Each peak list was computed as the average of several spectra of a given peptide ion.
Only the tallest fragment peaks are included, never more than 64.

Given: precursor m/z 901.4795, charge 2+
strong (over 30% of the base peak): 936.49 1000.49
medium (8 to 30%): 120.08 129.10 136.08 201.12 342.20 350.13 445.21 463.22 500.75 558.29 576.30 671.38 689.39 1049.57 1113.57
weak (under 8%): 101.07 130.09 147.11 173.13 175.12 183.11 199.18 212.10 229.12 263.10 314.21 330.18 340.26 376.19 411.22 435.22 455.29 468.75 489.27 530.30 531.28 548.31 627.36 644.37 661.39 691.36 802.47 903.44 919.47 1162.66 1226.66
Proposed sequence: LSFDILIPPDQIM[Oxidation]GAR
Chance of being right: 99%
Modified residues: oxidation on M13
Calculated monoisotopic mass: 1800.9444 Da
Backbone bonds with an ion: 8 of 15
Protein: Ribonuclease R (rnr, P21499)
Location: 172-187
Species: Escherichia coli
Residues whose order the peaks leave open: L1-S2, F3-D4, P9-D10, Q11-A15
Assigned peaks:
101.07: immonium Q
120.08: immonium F
173.13: a2
175.12: y1
183.11: b2-H2O
201.12: b2
229.12: internal DI
263.10: internal FD
330.18: b3-H2O
340.26: internal ILI
342.20: internal DIL
350.13: internal SFD
376.19: internal FDI
435.22: a4
445.21: b4-H2O
455.29: internal DILI
463.22: b4
468.75: y9-CH4SO++
489.27: internal FDIL
500.75: y9++
548.31: a5
558.29: b5-H2O
576.30: b5
627.36: y6-CH4SO
661.39: a6
671.38: b6-H2O
689.39: b6
691.36: y6
802.47: b7
903.44: y8
936.49: y9-CH4SO
1000.49: y9
1049.57: y10-CH4SO
1113.57: y10
1162.66: y11-CH4SO
1226.66: y11

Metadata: The material is from Escherichia coli. For these spectra the fragmentation method was HCD.